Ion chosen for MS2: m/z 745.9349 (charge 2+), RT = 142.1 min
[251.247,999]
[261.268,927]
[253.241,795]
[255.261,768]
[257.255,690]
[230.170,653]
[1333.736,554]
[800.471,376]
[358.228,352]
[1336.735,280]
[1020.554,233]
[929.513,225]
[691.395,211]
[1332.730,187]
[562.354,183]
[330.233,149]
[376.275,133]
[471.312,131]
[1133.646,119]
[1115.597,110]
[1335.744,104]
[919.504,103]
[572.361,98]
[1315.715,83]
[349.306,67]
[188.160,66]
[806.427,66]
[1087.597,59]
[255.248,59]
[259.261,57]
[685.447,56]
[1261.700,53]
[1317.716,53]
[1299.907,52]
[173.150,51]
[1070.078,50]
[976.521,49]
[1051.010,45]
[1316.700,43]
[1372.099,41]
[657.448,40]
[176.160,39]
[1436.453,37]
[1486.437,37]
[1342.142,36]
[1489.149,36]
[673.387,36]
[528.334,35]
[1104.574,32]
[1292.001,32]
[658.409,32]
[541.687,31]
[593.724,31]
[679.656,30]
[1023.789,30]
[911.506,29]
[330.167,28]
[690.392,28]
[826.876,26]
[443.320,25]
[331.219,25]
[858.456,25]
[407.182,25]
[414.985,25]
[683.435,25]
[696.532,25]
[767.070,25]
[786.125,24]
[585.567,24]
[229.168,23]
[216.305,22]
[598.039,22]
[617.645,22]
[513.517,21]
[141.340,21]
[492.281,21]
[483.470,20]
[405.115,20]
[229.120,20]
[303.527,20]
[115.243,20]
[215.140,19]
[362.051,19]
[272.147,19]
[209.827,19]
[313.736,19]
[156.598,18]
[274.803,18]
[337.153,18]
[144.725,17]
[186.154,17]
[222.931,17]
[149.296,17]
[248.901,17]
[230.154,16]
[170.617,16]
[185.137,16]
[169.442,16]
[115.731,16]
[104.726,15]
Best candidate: (+229.16)-QLTLDEWK(+229.16) (prob. 99%)
Mods: a TMT 6/10/11-plex tag on the N-terminus and a TMT 6/10/11-plex tag on K8; Elemental formula: C63[13C]8H113N13[15N]2O19; Monoisotopic mass: 1489.8546 Da; Precursor error: +0.4 ppm; Matched intensity: 32%; From protein: Plasminogen activator inhibitor 1 RNA-binding protein (MGAL_10B051678, A0A8B6ETX6); Location: 19-26; Observed mass: 1489.855 Da
Ions assigned: intact tag at 230.17; internal TLD at 330.17; a1 at 330.23; b1 at 358.23; y1 at 376.28; a2 at 443.32; b2 at 471.31; y2 at 562.35; b3 at 572.36; a4 at 657.45; y3-H2O at 673.39; b4 at 685.45; y3 at 691.40; b5 at 800.47; y4 at 806.43; b6-H2O at 911.51; y5 at 919.50; b6 at 929.51; y6 at 1020.55; a7 at 1087.60; b7 at 1115.60; y7 at 1133.65

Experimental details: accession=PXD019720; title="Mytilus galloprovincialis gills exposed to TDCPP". Biological source: Mytilus galloprovincialis. Protein cleavage by trypsin. These spectra were measured on LTQ Orbitrap Elite.